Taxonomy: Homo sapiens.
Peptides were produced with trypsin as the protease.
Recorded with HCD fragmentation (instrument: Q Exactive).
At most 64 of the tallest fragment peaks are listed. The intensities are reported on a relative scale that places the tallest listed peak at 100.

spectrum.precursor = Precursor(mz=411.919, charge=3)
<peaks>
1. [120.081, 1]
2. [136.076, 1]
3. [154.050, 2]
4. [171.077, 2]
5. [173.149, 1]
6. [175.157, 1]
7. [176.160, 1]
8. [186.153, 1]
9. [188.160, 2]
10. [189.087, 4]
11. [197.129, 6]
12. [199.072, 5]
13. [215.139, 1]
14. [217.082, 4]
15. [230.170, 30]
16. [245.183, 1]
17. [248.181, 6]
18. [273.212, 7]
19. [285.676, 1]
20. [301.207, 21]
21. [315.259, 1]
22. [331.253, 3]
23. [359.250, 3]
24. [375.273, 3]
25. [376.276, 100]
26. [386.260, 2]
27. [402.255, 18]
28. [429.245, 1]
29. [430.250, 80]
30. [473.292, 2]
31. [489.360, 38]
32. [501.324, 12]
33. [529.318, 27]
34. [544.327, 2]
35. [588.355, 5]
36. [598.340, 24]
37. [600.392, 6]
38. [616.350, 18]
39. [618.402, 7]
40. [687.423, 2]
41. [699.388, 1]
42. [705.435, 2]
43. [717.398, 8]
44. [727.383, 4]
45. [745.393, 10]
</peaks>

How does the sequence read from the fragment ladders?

With m/z 411.919 and charge 3+, the precursor has a neutral mass of 1232.735 Da.

Start at 19.018 (water plus a proton) and follow the y series from the C-terminus:
y1 376.276: +357.258 = K(+229.16)
y2 489.360: +113.084 = L/I
y3 618.402: +129.042 = E
y4 705.435: +87.033 = S
From the last y ion to the intact peptide (MH+): 528.31 = perhaps L/I + W, after taking off the terminal +229.16 (order unknown)

b ions: N-terminus first, starting mass one proton (1.007):
b1 301.207: +300.200 = A with the terminal +229.16
b2 430.250: +129.043 = E
b3 529.318: +99.068 = V
b4 616.350: +87.032 = S
b5 745.393: +129.043 = E
Taking water and the last b ion from MH+ leaves 470.34 = perhaps K(+229.16) + L/I (order unknown)

The peptide matched here is [TMT6plex]-AEVSELK[TMT6plex]; its mass is calculated as 1232.738 Da. Caveat: nothing in these steps tells L from I.

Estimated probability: 0.99
Labelled peaks: y1 = 376.28 | y2 = 489.36 | y2++ = 245.18 | y3 = 618.40 | y4 = 705.44 | b1 = 301.21 | b2 = 430.25 | b3 = 529.32 | b4 = 616.35 | b5 = 745.39 | y1-NH3 = 359.25 | y3-H2O = 600.39 | y4-H2O = 687.42 | b4-H2O = 598.34 | b5-H2O = 727.38 | a1 = 273.21 | a2 = 402.26 | a3 = 501.32 | a4 = 588.36 | a5 = 717.40 | int SE-CO = 189.09 | int SE-H2O = 199.07 | int SE = 217.08 | intact tag = 230.17